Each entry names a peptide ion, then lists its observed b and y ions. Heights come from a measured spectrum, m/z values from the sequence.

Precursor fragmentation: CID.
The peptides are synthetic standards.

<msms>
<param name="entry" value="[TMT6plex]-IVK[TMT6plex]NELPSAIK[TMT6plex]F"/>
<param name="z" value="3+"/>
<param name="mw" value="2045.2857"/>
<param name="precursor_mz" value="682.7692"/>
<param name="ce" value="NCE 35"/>
<masses>1247.720 1155.750 1133.677 1042.666 1004.634 913.624 891.550 852.527 802.992 799.581 794.497 762.482 707.465 705.940 670.421 636.428 624.363 578.379 567.342 523.344 521.837 502.821 457.315 446.279 442.323 400.294 343.254</masses>
<heights>0.02 0.07 0.03 0.07 0.33 0.02 0.66 0.34 0.16 0.02 0.07 0.09 0.07 0.14 0.09 0.14 0.02 0.84 0.02 0.12 1.00 0.02 0.20 0.07 0.06 0.05 0.07</heights>
<ion>"y9+" "b6+" "y8+" "b5+" "y7+" "b4+" "y6+" "y11++" "y10++" "b3+" "y5+" "b10++" "y4+" "b9++" "b8++" "y3+" "y9++" "b6++" "y8++" "y2+" "b5++" "y7++" "b4++" "y6++" "b2+" "b3++" "b1+"</ion>
</msms>

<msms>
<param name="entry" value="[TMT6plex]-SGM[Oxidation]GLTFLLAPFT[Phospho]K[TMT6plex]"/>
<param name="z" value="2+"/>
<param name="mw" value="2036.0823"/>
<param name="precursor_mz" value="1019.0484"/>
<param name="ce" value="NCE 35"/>
<masses>1720.895 1663.873 1516.838 1480.807 1459.816 1346.732 1333.739 1245.685 1236.686 1165.649 1098.616 1052.565 985.532 939.481 872.448 860.951 832.440 801.411 792.412 730.412 704.358 691.365 673.870 623.346 578.281 557.290 549.812 521.259 376.276 374.224 317.202</masses>
<heights>0.01 0.01 0.03 0.06 0.02 0.05 0.02 0.08 1.00 0.63 0.08 0.27 0.21 0.40 0.35 0.08 0.05 0.53 0.14 0.02 0.27 0.09 0.02 0.01 0.02 0.05 0.01 0.06 0.62 0.03 0.02</heights>
<ion>"y13+" "y12+" "y11+" "b12+" "y10+" "y9+" "b11+" "y8+" "b10+" "b9+" "y7+" "b8+" "y6+" "b7+" "y5+" "y13++" "y12++" "y4+" "b6+" "y10++" "y3+" "b5+" "y9++" "y8++" "b4+" "y2+" "y7++" "b3+" "y1+" "b2+" "b1+"</ion>
</msms>

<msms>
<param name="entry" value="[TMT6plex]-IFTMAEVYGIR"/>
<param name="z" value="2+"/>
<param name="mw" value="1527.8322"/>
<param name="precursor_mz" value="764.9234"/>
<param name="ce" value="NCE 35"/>
<masses>1354.728 1241.644 1186.593 1184.622 1039.524 1021.559 938.476 922.491 807.436 793.448 736.399 722.411 607.356 593.800 591.370 508.288 490.323 345.224 343.254</masses>
<heights>0.12 0.17 1.00 0.12 0.48 0.36 0.22 0.66 0.19 0.19 0.17 0.22 0.53 0.02 0.21 0.09 0.31 0.03 0.36</heights>
<ion>"b10+" "b9+" "y10+" "b8+" "y9+" "b7+" "y8+" "b6+" "y7+" "b5+" "y6+" "b4+" "y5+" "y10++" "b3+" "y4+" "b2+" "y3+" "b1+"</ion>
</msms>

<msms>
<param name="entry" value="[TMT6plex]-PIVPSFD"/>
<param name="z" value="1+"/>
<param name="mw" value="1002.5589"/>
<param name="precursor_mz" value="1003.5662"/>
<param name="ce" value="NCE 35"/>
<masses>870.529 723.460 636.428 564.266 539.375 465.198 440.307</masses>
<heights>0.16 0.07 0.01 0.01 1.00 0.03 0.43</heights>
<ion>"b6+" "b5+" "b4+" "y5+" "b3+" "y4+" "b2+"</ion>
</msms>

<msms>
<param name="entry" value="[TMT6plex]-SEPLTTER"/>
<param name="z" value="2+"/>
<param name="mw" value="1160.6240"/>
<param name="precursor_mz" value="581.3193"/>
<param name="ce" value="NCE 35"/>
<masses>987.520 858.477 845.436 757.429 716.394 656.382 619.341 543.298 506.257 446.245 405.209 358.701 317.202 304.162 175.119</masses>
<heights>0.76 0.32 0.17 0.23 1.00 0.36 0.02 0.09 0.06 0.80 0.04 0.01 0.18 0.16 0.26</heights>
<ion>"b7+" "b6+" "y7+" "b5+" "y6+" "b4+" "y5+" "b3+" "y4+" "b2+" "y3+" "y6++" "b1+" "y2+" "y1+"</ion>
</msms>

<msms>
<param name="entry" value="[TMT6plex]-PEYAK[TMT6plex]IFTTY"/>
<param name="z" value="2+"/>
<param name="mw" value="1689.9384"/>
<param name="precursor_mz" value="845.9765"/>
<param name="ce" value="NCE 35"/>
<masses>1364.730 1307.776 1235.687 1160.708 1072.624 1047.624 1001.587 755.440 704.916 690.366 682.869 654.392 619.329 618.347 580.858 524.316 456.266 283.129</masses>
<heights>0.03 0.04 0.25 0.07 0.15 0.09 0.13 0.58 0.84 0.25 0.29 1.00 0.14 0.03 0.66 0.54 0.25 0.01</heights>
<ion>"y9+" "b7+" "y8+" "b6+" "y7+" "b5+" "y6+" "b9++" "b8++" "b4+" "y9++" "b7++" "b3+" "y8++" "b6++" "b5++" "b2+" "y2+"</ion>
</msms>

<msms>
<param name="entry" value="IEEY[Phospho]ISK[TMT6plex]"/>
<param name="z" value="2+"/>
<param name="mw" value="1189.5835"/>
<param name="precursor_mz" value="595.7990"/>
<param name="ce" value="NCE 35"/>
<masses>948.464 819.422 815.322 728.290 615.206 576.392 539.257 474.736 463.308 410.214 376.276 372.177 243.134</masses>
<heights>0.14 0.23 0.15 0.35 0.34 0.45 0.08 0.69 1.00 0.01 0.56 0.08 0.12</heights>
<ion>"y5+" "y4+" "b6+" "b5+" "b4+" "y3+" "y6++" "y5++" "y2+" "y4++" "y1+" "b3+" "b2+"</ion>
</msms>